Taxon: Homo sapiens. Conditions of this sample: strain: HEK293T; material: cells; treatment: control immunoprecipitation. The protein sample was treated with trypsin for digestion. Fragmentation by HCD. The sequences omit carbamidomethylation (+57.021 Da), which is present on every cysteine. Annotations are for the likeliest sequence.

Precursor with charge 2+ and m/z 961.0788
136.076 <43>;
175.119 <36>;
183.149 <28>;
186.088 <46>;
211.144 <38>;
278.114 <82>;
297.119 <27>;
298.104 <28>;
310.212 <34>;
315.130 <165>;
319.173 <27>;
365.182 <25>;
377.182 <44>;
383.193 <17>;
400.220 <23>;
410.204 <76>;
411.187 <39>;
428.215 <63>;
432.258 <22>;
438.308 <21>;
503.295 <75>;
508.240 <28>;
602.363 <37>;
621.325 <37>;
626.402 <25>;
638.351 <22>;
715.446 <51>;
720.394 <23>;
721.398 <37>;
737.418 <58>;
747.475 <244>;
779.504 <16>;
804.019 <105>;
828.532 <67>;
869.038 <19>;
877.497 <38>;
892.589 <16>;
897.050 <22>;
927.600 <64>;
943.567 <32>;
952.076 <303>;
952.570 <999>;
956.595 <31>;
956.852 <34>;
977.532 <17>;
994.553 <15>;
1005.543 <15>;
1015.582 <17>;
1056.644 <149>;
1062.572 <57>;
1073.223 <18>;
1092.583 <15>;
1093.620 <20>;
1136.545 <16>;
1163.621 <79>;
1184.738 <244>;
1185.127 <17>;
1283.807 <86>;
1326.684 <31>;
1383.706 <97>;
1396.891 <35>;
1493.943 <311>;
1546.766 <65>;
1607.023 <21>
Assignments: [(175.119, "y1"), (319.173, "y3"), (432.258, "y4"), (503.295, "y5"), (602.363, "y6"), (715.446, "y7"), (828.532, "y8"), (927.600, "y9"), (1056.644, "y10"), (1184.738, "y11"), (1283.807, "y12"), (1396.891, "y13"), (1493.943, "y14"), (747.475, "y14(2+)"), (1607.023, "y15"), (804.019, "y15(2+)"), (897.050, "y17(2+)"), (186.088, "b2"), (315.130, "b3"), (428.215, "b4"), (638.351, "b6"), (737.418, "b7"), (994.553, "b9"), (1093.620, "b10"), (297.119, "b3-H2O"), (298.104, "b3-NH3"), (410.204, "b4-H2O"), (411.187, "b4-NH3"), (508.240, "b5-NH3"), (621.325, "b6-NH3"), (720.394, "b7-NH3"), (977.532, "b9-NH3"), (400.220, "a4"), (952.076, "prec-H2O(2+)"), (952.570, "prec-NH3(2+)"), (183.149, "int(LP-CO)"), (211.144, "int(LP)"), (310.212, "int(PLV)"), (438.308, "int(PLVK)")]
Assignment: QGELPLVKEVLLVALGSR
ID confidence: 0.99
Modified residues: none | Calculated monoisotopic mass: 1920.1408 Da | Error: +1.2 ppm | Intensity explained: 81% | Bonds covered: 16 of 17 | Source protein: Cleavage and polyadenylation specificity factor subunit 1 (CPSF1, Q10570) | Position in protein: 840-857 | Neutral mass: 1920.143 Da